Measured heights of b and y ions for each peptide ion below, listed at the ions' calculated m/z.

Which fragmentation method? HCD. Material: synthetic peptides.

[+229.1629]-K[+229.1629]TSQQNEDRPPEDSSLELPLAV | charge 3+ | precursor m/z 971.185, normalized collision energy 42
```
(118.086 31.0) <y1>
(189.123 56.0) <y2>
(294.218 9.5) <b1++>
(302.207 13.1) <y3>
(344.742 13.1) <b2++>
(388.258 25.0) <b3++>
(399.260 60.7) <y4>
(452.287 22.6) <b4++>
(512.344 6.0) <y5>
(516.316 27.4) <b5++>
(573.338 25.0) <b6++>
(587.428 100.0) <b1>
(637.859 20.2) <b7++>
(688.476 26.2) <b2>
(695.372 52.4) <b8++>
(773.423 47.6) <b9++>
(775.508 9.5) <b3>
(903.566 19.0) <b4>
(934.997 11.9) <b12++>
(992.510 86.9) <b13++>
(1031.625 17.9) <b5>
(1036.026 10.7) <b14++>
(1079.542 25.0) <b15++>
(1136.084 15.5) <b16++>
(1145.668 14.3) <b6>
(1200.606 29.8) <b17++>
(1274.710 15.5) <b7>
(1389.737 35.7) <b8>
```

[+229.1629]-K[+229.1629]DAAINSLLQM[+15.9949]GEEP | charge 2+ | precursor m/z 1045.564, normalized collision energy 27
```
(578.213 5.0) <y5>
(587.428 3.0) <b1>
(636.390 5.0) <b8++>
(692.932 11.0) <b9++>
(702.455 8.0) <b2>
(706.271 5.0) <y6>
(756.961 18.0) <b10++>
(819.355 3.0) <y7>
(830.479 21.0) <b11++>
(858.990 5.0) <b12++>
(923.511 39.0) <b13++>
(957.613 8.0) <b5>
(988.032 100.0) <b14++>
(1071.656 3.0) <b6>
(1158.688 3.0) <b7>
(1271.772 9.0) <b8>
(1384.856 15.0) <b9>
(1512.915 8.0) <b10>
```

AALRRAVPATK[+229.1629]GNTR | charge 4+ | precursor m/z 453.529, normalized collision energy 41
```
(143.081 9.0) <b2>
(175.119 37.0) <y1>
(276.167 10.0) <y2>
(284.688 33.0) <b5++>
(320.206 12.0) <b6++>
(358.547 5.0) <y8+++>
(369.740 12.0) <b7++>
(402.748 6.0) <y5++>
(412.267 4.0) <b4>
(418.267 3.0) <b8++>
(447.231 22.0) <y4>
(453.272 21.0) <y6++>
(453.785 89.0) <b9++>
(455.628 5.0) <b11+++>
(467.283 5.0) <y11+++>
(474.635 8.0) <b12+++>
(488.790 31.0) <y7++>
(512.649 9.0) <b13+++>
(537.317 100.0) <y8++>
(546.332 13.0) <b14+++>
(568.368 4.0) <b5>
(586.851 5.0) <y9++>
(622.370 36.0) <y10++>
(639.405 3.0) <b6>
```

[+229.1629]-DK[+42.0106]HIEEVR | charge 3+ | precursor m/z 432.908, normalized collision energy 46
```
(175.119 66.0) <y1>
(274.187 72.0) <y2>
(326.684 10.0) <b3++>
(345.197 100.0) <b1>
(383.226 1.0) <b4++>
(391.711 2.0) <y6++>
(403.230 16.0) <y3>
(515.303 52.0) <b2>
(532.273 27.0) <y4>
(645.357 17.0) <y5>
(652.362 10.0) <b3>
(782.416 2.0) <y6>
```

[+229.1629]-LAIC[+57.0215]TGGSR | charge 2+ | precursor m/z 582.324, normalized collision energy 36
```
(175.119 47.0) <y1>
(262.151 2.0) <y2>
(319.172 3.0) <y3>
(343.254 57.0) <b1>
(376.194 6.0) <y4>
(414.291 53.0) <b2>
(477.242 13.0) <y5>
(527.375 40.0) <b3>
(637.272 29.0) <y6>
(687.406 35.0) <b4>
(750.356 34.0) <y7>
(788.454 16.0) <b5>
(821.393 100.0) <y8>
(845.475 17.0) <b6>
(902.497 27.0) <b7>
(989.529 23.0) <b8>
```

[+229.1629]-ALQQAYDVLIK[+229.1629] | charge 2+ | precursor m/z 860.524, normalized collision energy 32
```
(301.207 44.0) <b1>
(376.276 100.0) <y1>
(414.291 47.0) <b2>
(489.360 44.0) <y2>
(542.350 45.0) <b3>
(602.444 37.0) <y3>
(670.409 40.0) <b4>
(701.512 63.0) <y4>
(741.446 38.0) <b5>
(816.539 26.0) <y5>
(904.509 21.0) <b6>
(979.603 31.0) <y6>
(1019.536 79.0) <b7>
(1050.640 33.0) <y7>
(1118.604 42.0) <b8>
(1178.698 27.0) <y8>
(1231.688 46.0) <b9>
(1306.757 21.0) <y9>
(1344.772 33.0) <b10>
(1419.841 17.0) <y10>
```

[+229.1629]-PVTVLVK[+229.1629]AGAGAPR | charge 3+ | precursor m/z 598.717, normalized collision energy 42
```
(172.108 11.1) <y3++>
(175.119 100.0) <y1>
(272.172 62.5) <y2>
(300.167 2.8) <y7++>
(327.223 9.7) <b1>
(343.209 12.5) <y3>
(400.230 22.2) <y4>
(426.291 77.8) <b2>
(471.267 15.3) <y5>
(478.796 23.6) <y8++>
(527.339 80.6) <b3>
(528.289 27.8) <y6>
(584.872 30.6) <y10++>
(598.413 72.2) <b7++>
(599.326 37.5) <y7>
(626.407 72.2) <b4>
(633.931 13.9) <b8++>
(634.406 29.2) <y11++>
(684.930 47.2) <y12++>
(697.960 30.6) <b10++>
(726.471 58.3) <b11++>
(734.464 12.5) <y13++>
(739.492 58.3) <b5>
(761.990 23.6) <b12++>
(838.560 23.6) <b6>
(956.584 29.2) <y8>
(1055.652 34.7) <y9>
(1168.736 33.3) <y10>
(1267.805 12.5) <y11>
(1368.852 20.8) <y12>
(1467.921 6.9) <y13>
```

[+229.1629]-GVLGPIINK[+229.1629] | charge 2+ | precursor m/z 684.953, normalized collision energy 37
```
(287.192 21.0) <b1>
(376.276 100.0) <y1>
(386.260 44.0) <b2>
(490.319 23.0) <y2>
(499.344 36.0) <b3>
(556.366 26.0) <b4>
(603.403 19.0) <y3>
(653.418 12.0) <b5>
(766.502 14.0) <b6>
(813.540 22.0) <y5>
(870.561 33.0) <y6>
(879.586 10.0) <b7>
(983.645 17.0) <y7>
```

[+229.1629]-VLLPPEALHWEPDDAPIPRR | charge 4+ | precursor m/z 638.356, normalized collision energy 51
```
(175.119 38.0) <y1>
(214.640 5.0) <y3++>
(271.182 3.0) <y4++>
(319.708 10.0) <y5++>
(329.239 72.0) <b1>
(355.227 25.0) <y6++>
(412.741 4.0) <y7++>
(428.273 13.0) <y3>
(442.323 100.0) <b2>
(518.780 3.0) <y9++>
(541.357 2.0) <y4>
(555.407 86.0) <b3>
(638.410 3.0) <y5>
(709.447 6.0) <y6>
(824.474 2.0) <y7>
(878.555 3.0) <b6>
(949.592 2.0) <b7>
(1062.676 1.0) <b8>
```

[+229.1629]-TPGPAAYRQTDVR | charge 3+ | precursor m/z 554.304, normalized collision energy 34
```
(175.119 18.0) <y1>
(274.187 100.0) <y2>
(331.218 17.0) <b1>
(485.292 15.0) <b3>
(490.262 1.0) <y4>
(522.295 3.0) <b8++>
(618.321 3.0) <y5>
(636.849 2.0) <b10++>
(653.382 5.0) <b5>
(665.847 8.0) <y12++>
(694.362 59.0) <b11++>
(724.419 6.0) <b6>
(743.896 1.0) <b12++>
(887.482 1.0) <b7>
```

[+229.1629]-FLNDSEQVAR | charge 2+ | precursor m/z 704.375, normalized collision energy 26
```
(175.119 44.0) <y1>
(246.156 9.0) <y2>
(345.224 3.0) <y3>
(377.239 37.0) <b1>
(473.283 30.0) <y4>
(490.323 19.0) <b2>
(604.366 12.0) <b3>
(689.358 99.0) <y6>
(719.393 100.0) <b4>
(804.385 10.0) <y7>
(806.425 11.0) <b5>
(918.428 25.0) <y8>
(935.467 36.0) <b6>
(1031.512 33.0) <y9>
(1063.526 29.0) <b7>
(1162.594 16.0) <b8>
(1233.631 23.0) <b9>
```

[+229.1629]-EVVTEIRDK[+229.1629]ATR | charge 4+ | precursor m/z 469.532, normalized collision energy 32
```
(175.119 9.0) <y1>
(352.734 8.0) <y4++>
(359.213 9.0) <b1>
(363.563 100.0) <y7+++>
(406.577 1.0) <y8+++>
(410.248 8.0) <y5++>
(440.260 1.0) <y9+++>
(458.281 30.0) <b2>
(473.282 2.0) <y10+++>
(488.298 1.0) <y6++>
(506.305 7.0) <y11+++>
(510.308 1.0) <b9+++>
(528.816 2.0) <b7++>
(533.987 1.0) <b10+++>
(544.841 2.0) <y7++>
(557.350 14.0) <b3>
(567.670 15.0) <b11+++>
(586.330 5.0) <b8++>
(609.362 1.0) <y8++>
(658.397 7.0) <b4>
(659.886 4.0) <y9++>
(709.420 4.0) <y10++>
(758.954 5.0) <y11++>
(787.440 25.0) <b5>
```

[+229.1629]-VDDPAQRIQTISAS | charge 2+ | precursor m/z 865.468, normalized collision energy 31
```
(264.119 1.0) <y3>
(329.239 9.0) <b1>
(444.266 25.0) <b2>
(506.275 3.0) <b7++>
(559.292 100.0) <b3>
(562.817 1.0) <b8++>
(626.846 3.0) <b9++>
(656.345 1.0) <b4>
(677.370 7.0) <b10++>
(727.382 3.0) <b5>
(733.912 10.0) <b11++>
(777.428 12.0) <b12++>
(812.946 11.0) <b13++>
(855.441 3.0) <b6>
(875.495 1.0) <y8>
(1171.643 45.0) <y11>
(1286.670 5.0) <y12>
(1401.697 2.0) <y13>
```

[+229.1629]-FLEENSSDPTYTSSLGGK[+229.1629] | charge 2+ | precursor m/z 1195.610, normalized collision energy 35
```
(376.276 17.2) <y1>
(377.239 37.5) <b1>
(433.297 18.8) <y2>
(490.323 65.6) <b2>
(603.403 14.1) <y4>
(619.365 32.8) <b3>
(690.435 17.2) <y5>
(748.408 25.0) <b4>
(777.467 20.3) <y6>
(862.451 17.2) <b5>
(878.514 23.4) <y7>
(949.483 14.1) <b6>
(1036.515 9.4) <b7>
(1041.578 10.9) <y8>
(1142.625 6.2) <y9>
(1151.542 100.0) <b8>
(1239.678 93.8) <y10>
(1349.642 6.2) <b10>
(1354.705 7.8) <y11>
(1441.737 6.2) <y12>
(1512.706 4.7) <b11>
(1528.769 6.2) <y13>
(1642.812 4.7) <y14>
(1771.855 3.1) <y15>
(1900.897 3.1) <y16>
```